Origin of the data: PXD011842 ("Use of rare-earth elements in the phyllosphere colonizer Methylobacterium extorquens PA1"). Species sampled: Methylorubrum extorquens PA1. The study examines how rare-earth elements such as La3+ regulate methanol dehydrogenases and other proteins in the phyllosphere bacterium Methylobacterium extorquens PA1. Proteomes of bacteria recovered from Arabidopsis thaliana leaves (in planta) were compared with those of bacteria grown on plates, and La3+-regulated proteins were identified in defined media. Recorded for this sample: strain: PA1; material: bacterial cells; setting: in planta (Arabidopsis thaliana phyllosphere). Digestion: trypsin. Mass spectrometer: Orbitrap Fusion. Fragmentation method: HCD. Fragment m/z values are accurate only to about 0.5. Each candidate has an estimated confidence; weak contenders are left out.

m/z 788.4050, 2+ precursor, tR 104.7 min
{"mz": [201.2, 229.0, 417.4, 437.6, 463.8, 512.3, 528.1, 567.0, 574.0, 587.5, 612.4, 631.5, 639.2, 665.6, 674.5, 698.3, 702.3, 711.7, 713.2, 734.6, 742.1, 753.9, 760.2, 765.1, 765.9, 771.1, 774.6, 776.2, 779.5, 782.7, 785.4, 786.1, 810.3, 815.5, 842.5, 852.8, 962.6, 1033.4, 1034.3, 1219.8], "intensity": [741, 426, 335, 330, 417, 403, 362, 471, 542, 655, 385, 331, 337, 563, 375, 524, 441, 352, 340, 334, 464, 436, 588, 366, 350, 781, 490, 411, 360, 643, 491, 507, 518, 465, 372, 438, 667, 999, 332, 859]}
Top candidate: DLQGEAFLDDLLAR
Confidence: near certain
Other possibilities: none in contention
Modified residues: none
Chemical formula: C69H110N18O24
Monoisotopic mass: 1574.7940 Da
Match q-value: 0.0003
Protein: Dihydroorotate dehydrogenase (quinone) (pyrD, B7KZJ5)
Measured neutral mass: 1574.795 Da
Order not shown by the fragments: D1-L2, G4-E5, D10-R14
Fragment annotation: 587.5 y5; 702.3 y6; 815.5 y7; 962.6 y8; 1033.4 y9; 1219.8 y11; 674.5 y12++; 229.0 b2; 201.2 a2; 779.5 precursor-H2O++; 1034.3 y9 isotope